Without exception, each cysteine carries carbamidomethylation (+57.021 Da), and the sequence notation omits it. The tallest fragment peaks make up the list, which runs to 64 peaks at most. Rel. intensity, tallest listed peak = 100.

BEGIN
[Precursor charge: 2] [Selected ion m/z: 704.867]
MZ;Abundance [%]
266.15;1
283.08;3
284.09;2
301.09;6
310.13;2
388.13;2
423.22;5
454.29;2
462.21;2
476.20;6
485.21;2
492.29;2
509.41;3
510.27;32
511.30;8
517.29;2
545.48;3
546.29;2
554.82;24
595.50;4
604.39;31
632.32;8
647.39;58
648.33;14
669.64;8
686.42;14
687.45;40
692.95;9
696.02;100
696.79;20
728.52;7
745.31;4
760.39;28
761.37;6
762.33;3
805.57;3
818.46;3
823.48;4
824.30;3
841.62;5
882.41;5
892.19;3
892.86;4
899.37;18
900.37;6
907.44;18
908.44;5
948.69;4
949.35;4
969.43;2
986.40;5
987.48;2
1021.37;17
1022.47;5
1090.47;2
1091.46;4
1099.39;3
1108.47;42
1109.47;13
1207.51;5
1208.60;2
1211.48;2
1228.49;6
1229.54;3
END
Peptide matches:
1) NSVSNFLHSLER[+6.0201], secure, 99%
Modified residues: a heavy SILAC label on R12
Elemental formula: C54[13C]6H95N19O20
Calculated monoisotopic mass: 1407.7202 Da
Backbone bonds with an ion: 10 of 11
From protein: Acetyl-CoA carboxylase 1 (ACACA, Q13085)
Location: 646-657
Precursor neutral mass: 1407.719 Da
Order taken from the database: N1-S2
Identified fragments:
696.02  prec-H2O++
647.39  y5
1108.47  y9
510.27  y4
604.39  y10++
760.39  y6
554.82  y9++
907.44  y7
899.37  b8
1021.37  y8
648.33  y5 M+1
1109.47  y9 M+1
632.32  b6-NH3
301.09  b3
761.37  y6 M+1
1228.49  b11
900.37  b8 M+1
908.44  y7 M+1
423.22  y3
1207.51  y10
882.41  b8-NH3
986.40  b9
1022.47  y8 M+1
1091.46  y9-NH3
745.31  b7-NH3
283.08  b3-H2O
762.33  b7
1229.54  b11 M+1
1099.39  b10
1090.47  y9-H2O
987.48  b9 M+1
310.13  y2
388.13  b4
492.29  y4-H2O
1211.48  b11-NH3
485.21  b5-NH3
969.43  b9-NH3
1208.60  y10 M+1

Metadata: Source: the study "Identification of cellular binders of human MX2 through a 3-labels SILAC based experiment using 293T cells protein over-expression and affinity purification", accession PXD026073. Organism of origin: Homo sapiens. Sample details: strain: 293T; material: cell lysate; extract: streptavidin affinity purification. The peptides come from proteins digested with trypsin. The mass spectrometer was LTQ Orbitrap Velos. The fragment scans are low resolution (about ±0.5 m/z).